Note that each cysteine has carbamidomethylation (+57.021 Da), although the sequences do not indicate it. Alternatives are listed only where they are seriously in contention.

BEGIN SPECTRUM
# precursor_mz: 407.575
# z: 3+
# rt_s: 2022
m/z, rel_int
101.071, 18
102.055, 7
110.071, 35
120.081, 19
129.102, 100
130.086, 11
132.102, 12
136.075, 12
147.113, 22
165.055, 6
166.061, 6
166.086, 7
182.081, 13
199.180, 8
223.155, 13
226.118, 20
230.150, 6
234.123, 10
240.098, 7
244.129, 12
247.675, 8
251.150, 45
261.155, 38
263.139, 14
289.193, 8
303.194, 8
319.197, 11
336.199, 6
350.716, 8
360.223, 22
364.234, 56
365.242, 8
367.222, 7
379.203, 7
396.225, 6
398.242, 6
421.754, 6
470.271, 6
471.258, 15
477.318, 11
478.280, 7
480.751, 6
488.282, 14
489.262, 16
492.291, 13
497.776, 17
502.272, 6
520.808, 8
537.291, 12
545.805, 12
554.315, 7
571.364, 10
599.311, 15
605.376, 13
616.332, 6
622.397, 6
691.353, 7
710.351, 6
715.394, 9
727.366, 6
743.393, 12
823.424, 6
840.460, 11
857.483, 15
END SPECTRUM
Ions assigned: 129.102 -> y1-H2O; 364.234 -> b3; 251.150 -> internal-LH; 261.155 -> y2; 110.071 -> imm H; 147.113 -> y1; 360.223 -> y3; 101.071 -> imm Q; 497.776 -> y8²⁺; 489.262 -> y8-NH3²⁺; 471.258 -> y4-NH3; 599.311 -> y5-NH3; 857.483 -> y7; 488.282 -> y4; 223.155 -> internal-LH-CO; 492.291 -> internal-LHIQ; 605.376 -> b5; 545.805 -> y9-NH3²⁺; 244.129 -> y2-NH3; 840.460 -> y7-NH3; 130.086 -> y1-NH3; 477.318 -> b4; 199.180 -> a2; 303.194 -> b5²⁺; 554.315 -> y9²⁺; 367.222 -> b6²⁺; 727.366 -> y6-NH3; 470.271 -> y4-H2O
Shortlist:
- LLHIQQQVNK	99%
Elemental formula: C54H93N17O15; Intensity explained: 64%; Cleavages seen: 9 of 9; Protein: Protein transport protein Sec24A (SEC24A, O95486); Residues: 1084-1093; Protein's organism: Homo sapiens; Observed mass: 1219.703 Da

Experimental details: The sample derives from Homo sapiens. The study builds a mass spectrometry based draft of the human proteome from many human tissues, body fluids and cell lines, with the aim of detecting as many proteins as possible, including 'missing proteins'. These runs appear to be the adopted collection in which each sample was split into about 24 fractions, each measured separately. The spectra were recorded with HCD fragmentation.